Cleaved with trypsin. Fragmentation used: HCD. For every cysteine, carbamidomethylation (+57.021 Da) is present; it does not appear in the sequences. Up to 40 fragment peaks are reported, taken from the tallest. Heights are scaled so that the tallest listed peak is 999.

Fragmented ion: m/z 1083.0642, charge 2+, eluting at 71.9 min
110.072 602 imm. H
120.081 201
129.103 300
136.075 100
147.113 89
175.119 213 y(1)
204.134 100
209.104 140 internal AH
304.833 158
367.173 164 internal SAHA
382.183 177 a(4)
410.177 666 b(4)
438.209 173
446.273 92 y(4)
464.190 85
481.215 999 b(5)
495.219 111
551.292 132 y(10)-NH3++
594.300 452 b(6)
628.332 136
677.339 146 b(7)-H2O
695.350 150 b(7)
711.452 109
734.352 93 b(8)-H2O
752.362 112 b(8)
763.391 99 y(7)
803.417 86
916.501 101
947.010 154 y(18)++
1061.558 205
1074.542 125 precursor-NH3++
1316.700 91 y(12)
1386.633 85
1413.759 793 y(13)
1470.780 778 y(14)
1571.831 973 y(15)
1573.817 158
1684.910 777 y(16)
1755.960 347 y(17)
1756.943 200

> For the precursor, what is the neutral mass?
Neutral mass = 2 × (m/z − 1.00728) = 2164.114 Da.

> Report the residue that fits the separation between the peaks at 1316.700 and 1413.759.
A residue mass of 97.053, that of proline (P), matches the observed gap of 97.059.

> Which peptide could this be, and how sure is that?
1) (+43.01)-ASAHAITGPPTELITSEVTAR, probability 99%

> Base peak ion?
At m/z 481.215: b(5), corresponding to the first 5 residues (ASAHA), charge 1+.

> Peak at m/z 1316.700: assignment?
Identity of m/z 1316.700: y(12) - the last 12 residues (PTELITSEVTAR), charge 1+.

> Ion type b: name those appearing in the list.
b4, b5, b6, b7 and b8.

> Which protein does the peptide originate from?
Collagen alpha-1(XIV) chain (COL14A1, Q05707), residues 347 to 367.